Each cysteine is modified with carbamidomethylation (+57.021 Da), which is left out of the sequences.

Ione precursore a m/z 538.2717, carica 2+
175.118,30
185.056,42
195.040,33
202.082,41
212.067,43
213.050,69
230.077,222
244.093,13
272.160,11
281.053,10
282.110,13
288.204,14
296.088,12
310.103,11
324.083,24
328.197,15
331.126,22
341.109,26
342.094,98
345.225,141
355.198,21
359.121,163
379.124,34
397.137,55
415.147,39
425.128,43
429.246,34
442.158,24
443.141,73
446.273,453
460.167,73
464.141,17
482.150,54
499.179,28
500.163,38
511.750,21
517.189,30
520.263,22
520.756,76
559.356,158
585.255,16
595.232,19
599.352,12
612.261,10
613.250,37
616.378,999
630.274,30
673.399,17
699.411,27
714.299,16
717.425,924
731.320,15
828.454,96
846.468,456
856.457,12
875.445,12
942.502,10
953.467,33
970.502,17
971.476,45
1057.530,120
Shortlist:
* DNETGITGIR: 99%
Chemical formula: C43H74N14O18; Mass error: -1.6 ppm; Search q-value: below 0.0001; Measured neutral mass: 1074.529 Da
Explained peaks:
175.118,30 y1
185.056,42 none
195.040,33 none
202.082,41 a2
212.067,43 b2-H2O
213.050,69 b2-NH3
230.077,222 b2
244.093,13 internal NE
272.160,11 internal TGI
281.053,10 none
282.110,13 none
288.204,14 y2
296.088,12 none
310.103,11 none
324.083,24 none
328.197,15 y3-NH3
331.126,22 a3
341.109,26 b3-H2O
342.094,98 b3-NH3
345.225,141 y3
355.198,21 none
359.121,163 b3
379.124,34 none
397.137,55 none
415.147,39 none
425.128,43 none
429.246,34 y4-NH3
442.158,24 b4-H2O
443.141,73 b4-NH3
446.273,453 y4
460.167,73 b4
464.141,17 none
482.150,54 none
499.179,28 b5-H2O
500.163,38 b5-NH3
511.750,21 none
517.189,30 b5
520.263,22 none
520.756,76 none
559.356,158 y5
585.255,16 none
595.232,19 none
599.352,12 y6-NH3
612.261,10 b6-H2O
613.250,37 b6-NH3
616.378,999 y6
630.274,30 b6
673.399,17 none
699.411,27 y7-H2O
714.299,16 b7-NH3
717.425,924 y7
731.320,15 b7
828.454,96 y8-H2O
846.468,456 y8
856.457,12 none
875.445,12 none
942.502,10 y9-H2O
953.467,33 none
970.502,17 none
971.476,45 none
1057.530,120 none

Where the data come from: Taxonomy: Sus scrofa domesticus. The study compares the proteome of fresh and frozen-thawed boar spermatozoa taken from the cauda epididymis and from the ejaculate of the same boars, which differ in how well they survive freezing. Four sperm sources (fresh and frozen-thawed, epididymal and ejaculated) were quantified by SWATH with three technical replicates each. Recorded for this sample: material: spermatozoa. The digesting enzyme was trypsin. Data were collected on TripleTOF 5600.